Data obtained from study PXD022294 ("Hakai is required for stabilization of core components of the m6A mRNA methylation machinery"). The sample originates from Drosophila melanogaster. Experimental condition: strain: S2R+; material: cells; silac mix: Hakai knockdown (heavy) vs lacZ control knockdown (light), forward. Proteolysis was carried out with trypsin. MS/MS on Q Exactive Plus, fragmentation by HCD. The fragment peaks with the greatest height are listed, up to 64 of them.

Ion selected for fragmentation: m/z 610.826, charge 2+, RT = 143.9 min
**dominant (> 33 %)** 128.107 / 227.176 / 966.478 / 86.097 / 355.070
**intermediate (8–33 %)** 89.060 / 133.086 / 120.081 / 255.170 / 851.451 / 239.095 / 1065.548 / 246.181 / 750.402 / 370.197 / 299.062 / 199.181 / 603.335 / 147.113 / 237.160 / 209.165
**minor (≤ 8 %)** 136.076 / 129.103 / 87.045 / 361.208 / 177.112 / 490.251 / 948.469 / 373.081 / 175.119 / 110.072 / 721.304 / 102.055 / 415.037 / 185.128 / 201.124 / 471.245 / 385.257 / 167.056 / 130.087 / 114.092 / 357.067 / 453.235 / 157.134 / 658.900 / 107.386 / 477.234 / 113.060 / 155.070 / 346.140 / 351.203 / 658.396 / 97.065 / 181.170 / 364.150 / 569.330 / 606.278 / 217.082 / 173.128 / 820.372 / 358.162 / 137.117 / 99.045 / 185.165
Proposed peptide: (ac)-LVDTFLEDVK
Probability correct: 0.80
Also possible: something unlisted [0.20]
Marked peaks:
m/z 86.097: immonium L/I
m/z 102.055: immonium E
m/z 120.081: immonium F
m/z 128.107: a1+
m/z 129.103: y1-H2O+
m/z 130.087: y1-NH3+
m/z 147.113: y1+
m/z 217.082: int DT
m/z 227.176: a2+
m/z 237.160: b2-H2O+
m/z 246.181: y2+
m/z 255.170: b2+
m/z 346.140: int DTF-H2O
m/z 358.162: int LED
m/z 361.208: y3+
m/z 364.150: int DTF
m/z 370.197: b3+
m/z 453.235: b4-H2O+
m/z 471.245: b4+
m/z 477.234: int DTFL
m/z 490.251: y4+
m/z 603.335: y5+
m/z 750.402: y6+
m/z 851.451: y7+
m/z 948.469: y8-H2O+
m/z 966.478: y8+
m/z 1065.548: y9+